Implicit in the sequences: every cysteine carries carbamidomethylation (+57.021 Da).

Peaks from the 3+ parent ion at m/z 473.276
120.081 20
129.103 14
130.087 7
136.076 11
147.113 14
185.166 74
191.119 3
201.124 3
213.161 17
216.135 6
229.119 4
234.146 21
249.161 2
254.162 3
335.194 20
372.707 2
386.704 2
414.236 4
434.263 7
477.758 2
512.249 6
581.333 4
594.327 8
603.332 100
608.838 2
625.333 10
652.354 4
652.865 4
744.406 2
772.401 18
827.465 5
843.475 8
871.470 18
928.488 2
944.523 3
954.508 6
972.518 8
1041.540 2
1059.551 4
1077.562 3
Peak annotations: 147.113 -> y1 +K, 234.146 -> y2 +S, 335.194 -> y3 +T, 434.263 -> y4 +V, 581.333 -> y5 +F, 603.332 -> y10++, 652.865 -> y11++ +V, 213.161 -> b2 +LV, 129.103 -> y1-H2O, 130.087 -> y1-NH3, 216.135 -> y2-H2O, 594.327 -> y10-H2O++, 185.166 -> a2, 201.124 -> internal VT, 254.162 -> internal PR, 512.249 -> internal PREE, 625.333 -> internal PREEL, 772.401 -> internal PREELF, 120.081 -> immonium F
Top hit: LVPREELFVTSK - 0.99
Share of listed intensity explained: 78%
Order not fixed by the main ion series: P3-L7

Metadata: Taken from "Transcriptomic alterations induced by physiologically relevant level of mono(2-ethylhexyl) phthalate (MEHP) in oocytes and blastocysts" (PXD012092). Source species: Bos taurus. The study tests whether a physiologically relevant residual level of MEHP (20 nM) during in vitro maturation of bovine oocytes alters the oocytes and the blastocysts derived from them. The oocytes were matured with or without MEHP for 22 h, and a feasibility proteomic comparison was made on pools of 200 mature oocytes per group (control and MEHP). Proteins were cut into peptides with trypsin. The mass spectrometer used for acquisition was Q Exactive.